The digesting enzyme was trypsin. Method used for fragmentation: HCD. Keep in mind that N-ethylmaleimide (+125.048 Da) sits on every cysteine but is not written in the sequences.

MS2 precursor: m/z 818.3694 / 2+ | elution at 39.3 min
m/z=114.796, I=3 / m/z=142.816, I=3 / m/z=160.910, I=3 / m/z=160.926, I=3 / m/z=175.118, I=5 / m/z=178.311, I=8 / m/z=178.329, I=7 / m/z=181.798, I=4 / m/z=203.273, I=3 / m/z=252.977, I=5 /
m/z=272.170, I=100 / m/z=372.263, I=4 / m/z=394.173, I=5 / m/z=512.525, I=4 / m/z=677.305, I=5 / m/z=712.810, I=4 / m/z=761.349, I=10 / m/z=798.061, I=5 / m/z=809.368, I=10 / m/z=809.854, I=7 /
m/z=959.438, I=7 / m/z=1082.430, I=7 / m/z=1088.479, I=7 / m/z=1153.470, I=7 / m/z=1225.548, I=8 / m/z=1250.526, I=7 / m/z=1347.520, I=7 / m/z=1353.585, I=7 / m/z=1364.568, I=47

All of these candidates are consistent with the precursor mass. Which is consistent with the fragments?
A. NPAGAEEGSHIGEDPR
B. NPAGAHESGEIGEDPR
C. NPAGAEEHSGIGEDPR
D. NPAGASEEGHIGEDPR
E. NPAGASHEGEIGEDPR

B. The matched b and y ions number 8 for A, 10 for B, 8 for C, 8 for D and 8 for E.

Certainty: 0.99
Peaks accounted for: 175.118 -> y1 +R, 272.170 -> y2 +P, 959.438 -> y9, 1088.479 -> y10 +E, 1225.548 -> y11 +H, 1353.585 -> y13 +GA, 712.810 -> y14(2+) +A, 761.349 -> y15(2+) +P, 677.305 -> b7, 1364.568 -> b14, 394.173 -> b5-17, 1347.520 -> b14-17, 809.368 -> prec-18(2+), 809.854 -> prec-17(2+)